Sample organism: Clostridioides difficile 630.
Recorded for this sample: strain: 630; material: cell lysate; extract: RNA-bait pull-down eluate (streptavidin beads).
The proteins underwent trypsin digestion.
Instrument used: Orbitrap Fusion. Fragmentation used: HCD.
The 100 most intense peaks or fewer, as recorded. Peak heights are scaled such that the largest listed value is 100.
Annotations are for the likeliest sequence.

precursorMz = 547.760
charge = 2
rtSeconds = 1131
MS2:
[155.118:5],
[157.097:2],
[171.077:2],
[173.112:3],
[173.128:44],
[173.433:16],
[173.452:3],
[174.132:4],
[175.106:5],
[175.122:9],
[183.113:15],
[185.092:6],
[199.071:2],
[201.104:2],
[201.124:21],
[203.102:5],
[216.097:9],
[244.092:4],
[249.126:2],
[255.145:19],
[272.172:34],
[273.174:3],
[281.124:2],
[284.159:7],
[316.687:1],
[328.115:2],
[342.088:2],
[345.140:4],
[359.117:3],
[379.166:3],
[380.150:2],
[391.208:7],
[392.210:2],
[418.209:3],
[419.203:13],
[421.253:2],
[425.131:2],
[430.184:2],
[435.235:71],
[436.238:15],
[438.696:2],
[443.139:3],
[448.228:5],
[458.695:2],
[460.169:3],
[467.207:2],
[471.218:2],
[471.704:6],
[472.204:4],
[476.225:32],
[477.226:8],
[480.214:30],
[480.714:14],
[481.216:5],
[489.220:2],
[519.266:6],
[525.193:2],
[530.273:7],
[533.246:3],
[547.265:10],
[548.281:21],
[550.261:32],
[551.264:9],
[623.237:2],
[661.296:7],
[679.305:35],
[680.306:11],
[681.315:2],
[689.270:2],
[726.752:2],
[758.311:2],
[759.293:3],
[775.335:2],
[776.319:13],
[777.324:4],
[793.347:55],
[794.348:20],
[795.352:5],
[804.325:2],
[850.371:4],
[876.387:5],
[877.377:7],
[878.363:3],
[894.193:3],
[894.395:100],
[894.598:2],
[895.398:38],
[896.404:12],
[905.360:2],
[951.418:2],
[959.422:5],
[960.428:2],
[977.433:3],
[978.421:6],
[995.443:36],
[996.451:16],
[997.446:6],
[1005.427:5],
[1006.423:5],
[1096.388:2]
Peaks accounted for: 175.122 y1 +R, 272.172 y2 +P, 435.235 y3 +Y, 550.261 y4 +D, 679.305 y5 +E, 793.347 y6 +N, 894.395 y7 +T, 995.443 y8 +T, 201.124 b2 +VT, 255.145 y2-NH3, 418.209 y3-NH3, 661.296 y5-H2O, 775.335 y6-H2O, 776.319 y6-NH3, 876.387 y7-H2O, 438.696 y7-H2O 2+, 977.433 y8-H2O, 978.421 y8-NH3, 489.220 y8-H2O 2+, 183.113 b2-H2O, 284.159 b3-H2O, 173.128 a2, 175.106 int(TT-CO), 185.092 int(TT-H2O), 203.102 int(TT), 216.097 int(TN), 244.092 int(NE), 345.140 int(TNE), 359.117 int(NED), 460.169 int(TNED), 174.132 a2 isotope, 273.174 y2 isotope, 436.238 y3 isotope, 551.264 y4 isotope, 680.306 y5 isotope, 681.315 y5 2nd isotope, 777.324 y6-NH3 isotope, 794.348 y6 isotope, 795.352 y6 2nd isotope, 895.398 y7 isotope, 896.404 y7 2nd isotope, 996.451 y8 isotope, 997.446 y8 2nd isotope
Likeliest peptide: VTTNEDYPR (almost certain, 99%)
PTMs: none
Formula: C46H71N13O18
Calculated mass: 1093.5040 Da
Matched intensity: 70%
Bond coverage: 8 of 8
Protein's organism: Clostridioides difficile
Stretches of unproven order: none